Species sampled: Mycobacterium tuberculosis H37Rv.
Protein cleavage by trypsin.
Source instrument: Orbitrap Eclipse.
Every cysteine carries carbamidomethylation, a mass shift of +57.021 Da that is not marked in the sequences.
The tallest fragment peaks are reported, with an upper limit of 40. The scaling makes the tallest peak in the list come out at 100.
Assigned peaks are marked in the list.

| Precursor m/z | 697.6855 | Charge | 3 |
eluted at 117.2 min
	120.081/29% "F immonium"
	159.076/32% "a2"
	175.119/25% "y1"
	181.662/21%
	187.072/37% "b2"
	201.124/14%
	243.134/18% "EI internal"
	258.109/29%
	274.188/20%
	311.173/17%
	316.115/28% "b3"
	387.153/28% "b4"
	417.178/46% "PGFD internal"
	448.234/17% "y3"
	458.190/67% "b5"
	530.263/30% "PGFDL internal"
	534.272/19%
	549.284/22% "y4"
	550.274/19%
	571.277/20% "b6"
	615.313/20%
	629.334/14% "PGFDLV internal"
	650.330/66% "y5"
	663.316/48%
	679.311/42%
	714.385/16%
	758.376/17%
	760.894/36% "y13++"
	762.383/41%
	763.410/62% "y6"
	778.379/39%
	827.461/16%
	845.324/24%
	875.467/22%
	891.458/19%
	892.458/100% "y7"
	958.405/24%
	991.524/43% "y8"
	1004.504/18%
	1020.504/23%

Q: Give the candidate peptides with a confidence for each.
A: DAEAAIPGFDLVEITTCLR
ID confidence: high
Looks chimeric with: ADAVDDEELLELVEM(+15.99)EVR, 3+, precursor 697.67. Ions: b3 at 258.109 | y2 at 274.188 | y5 at 679.311 | y6 at 778.379 | y7 at 891.458 | b9 at 958.405 | y8 at 1020.504